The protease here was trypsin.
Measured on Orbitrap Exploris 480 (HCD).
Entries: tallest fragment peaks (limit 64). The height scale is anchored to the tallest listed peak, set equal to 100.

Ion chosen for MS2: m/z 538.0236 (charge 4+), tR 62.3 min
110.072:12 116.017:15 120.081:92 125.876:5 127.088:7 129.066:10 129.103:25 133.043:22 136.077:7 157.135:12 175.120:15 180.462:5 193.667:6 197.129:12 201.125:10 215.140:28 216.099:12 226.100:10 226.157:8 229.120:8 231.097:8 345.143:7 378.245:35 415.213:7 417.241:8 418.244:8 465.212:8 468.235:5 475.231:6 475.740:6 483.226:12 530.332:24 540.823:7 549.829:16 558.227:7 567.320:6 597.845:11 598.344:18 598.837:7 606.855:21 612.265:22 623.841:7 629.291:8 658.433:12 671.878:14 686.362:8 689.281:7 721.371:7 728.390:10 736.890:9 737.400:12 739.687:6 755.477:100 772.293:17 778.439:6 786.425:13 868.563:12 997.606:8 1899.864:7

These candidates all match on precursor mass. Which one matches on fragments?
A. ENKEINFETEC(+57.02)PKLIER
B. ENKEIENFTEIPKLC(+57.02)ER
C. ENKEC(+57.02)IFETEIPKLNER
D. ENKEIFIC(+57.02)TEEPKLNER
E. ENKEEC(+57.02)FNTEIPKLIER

E
Match counts for b and y ions: 6 for A, 1 for B, 1 for C, 1 for D and 10 for E.

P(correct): 0.99
Annotated peaks: 175.120 -> y1, 417.241 -> y3, 530.332 -> y4, 658.433 -> y5, 755.477 -> y6, 378.245 -> y6 2+, 868.563 -> y7, 997.606 -> y8, 549.829 -> y9 2+, 606.855 -> y10 2+, 540.823 -> y9-H2O 2+, 597.845 -> y10-H2O 2+, 598.344 -> y10-NH3 2+, 671.878 -> y11-NH3 2+, 483.226 -> b4-H2O, 612.265 -> b5-H2O, 772.293 -> b6-H2O, 689.281 -> b11-NH3 2+, 216.099 -> a2, 226.157 -> int PK, 231.097 -> int TE, 345.143 -> int NTE, 120.081 -> Imm-F, 133.043 -> Imm-C(cam)